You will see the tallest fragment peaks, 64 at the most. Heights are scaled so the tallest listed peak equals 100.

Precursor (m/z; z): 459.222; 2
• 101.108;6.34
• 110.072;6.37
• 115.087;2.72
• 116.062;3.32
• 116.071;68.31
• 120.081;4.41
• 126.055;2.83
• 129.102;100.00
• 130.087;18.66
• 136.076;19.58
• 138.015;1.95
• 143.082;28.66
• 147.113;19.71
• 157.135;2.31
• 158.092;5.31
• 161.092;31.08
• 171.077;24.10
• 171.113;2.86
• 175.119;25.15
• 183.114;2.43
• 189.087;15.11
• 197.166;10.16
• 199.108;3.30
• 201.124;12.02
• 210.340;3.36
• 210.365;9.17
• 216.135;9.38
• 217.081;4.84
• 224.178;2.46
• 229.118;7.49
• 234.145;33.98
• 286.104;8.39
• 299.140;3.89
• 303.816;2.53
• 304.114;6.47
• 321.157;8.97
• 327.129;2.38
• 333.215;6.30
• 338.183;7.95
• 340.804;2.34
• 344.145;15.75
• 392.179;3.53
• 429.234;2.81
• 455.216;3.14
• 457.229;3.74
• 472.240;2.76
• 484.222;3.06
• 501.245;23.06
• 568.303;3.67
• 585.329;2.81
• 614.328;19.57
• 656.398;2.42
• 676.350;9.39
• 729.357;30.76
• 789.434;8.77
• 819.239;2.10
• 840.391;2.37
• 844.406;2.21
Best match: STDIYYR (almost certain, 99%)
Theoretical neutral mass: 916.4290 Da
Intensity explained: 34%
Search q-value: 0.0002
From protein: Outer membrane protein assembly factor BamA (bamA, Q0KA24)
Peak identities: [(136.076, "imm. Y"), (158.092, "y1-NH3"), (161.092, "a2"), (171.077, "b2-H2O"), (175.119, "y1"), (189.087, "b2"), (286.104, "b3-H2O"), (304.114, "b3"), (321.157, "y2-NH3"), (338.183, "y2"), (392.179, "DIY internal"), (484.222, "y3-NH3"), (501.245, "y3"), (614.328, "y4"), (729.357, "y5")]

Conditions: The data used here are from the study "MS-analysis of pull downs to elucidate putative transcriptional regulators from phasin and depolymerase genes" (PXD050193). Taxonomy: Cupriavidus necator H16. Promoter pull-down assays with crude protein extracts of a Ralstonia eutropha (Cupriavidus necator) H16-derived PHA copolymer-producing strain were used to find putative transcriptional regulators of the phasin gene phaP1 and the depolymerase genes phaZ3 and phaZ5. Extracts came from the growth phase (24 h, basal PHA) and the PHA-accumulation phase (72 h) on canola oil. Recorded for this sample: strain: Re2058/pCB113 (derived from H16); material: promoter pull-down eluate from crude protein extract; medium: mineral salts medium with canola oil and urea; treatment: promoter DNA pull-down. Protease used: trypsin. Analysis was carried out on Q Exactive HF. Fragment peaks have been charge-reduced to 1+ wherever their charge could be determined.